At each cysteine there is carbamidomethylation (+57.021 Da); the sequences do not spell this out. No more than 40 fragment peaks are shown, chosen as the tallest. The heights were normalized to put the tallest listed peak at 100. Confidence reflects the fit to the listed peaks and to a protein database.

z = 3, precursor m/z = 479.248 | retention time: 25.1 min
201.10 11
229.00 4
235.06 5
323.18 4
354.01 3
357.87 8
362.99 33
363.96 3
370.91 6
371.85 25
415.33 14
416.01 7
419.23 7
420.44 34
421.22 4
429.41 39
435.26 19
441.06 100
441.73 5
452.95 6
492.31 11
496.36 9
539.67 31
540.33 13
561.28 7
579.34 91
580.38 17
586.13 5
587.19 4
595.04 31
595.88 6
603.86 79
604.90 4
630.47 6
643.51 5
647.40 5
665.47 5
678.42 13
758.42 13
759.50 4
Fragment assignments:
  492.31 y4
  579.34 y5 +S
  678.42 y6 +V
  441.06 y11³⁺
  419.23 b3 +DFR
  630.47 b5 +PN
  758.42 b6 +K
  429.41 b7²⁺ +V
  561.28 y5-H2O
  420.44 b7-H2O²⁺
  435.26 y11-H2O³⁺ or y11-NH3³⁺
  580.38 y5+i
  759.50 b6+i
Possible sequences:
1. DFRPNKVSETSR, 0.99
Modified residues: none
Chemical formula: C60H98N20O21
Calculated monoisotopic mass: 1434.7215 Da
Matched intensity: 52%
Cleavages seen: 6 of 11
Stretches of unproven order: F2-R3, P4-N5, E9-R12

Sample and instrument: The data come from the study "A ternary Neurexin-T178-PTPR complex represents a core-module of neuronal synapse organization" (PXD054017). Species listed for the study: Mus musculus and Rattus norvegicus. The sample: material: brain membrane fraction; treatment: affinity purification with anti-NRX3; method: Orbitrap Elite, CID top10. The peptides result from digestion with trypsin. Fragment m/z values are accurate only to about 0.5.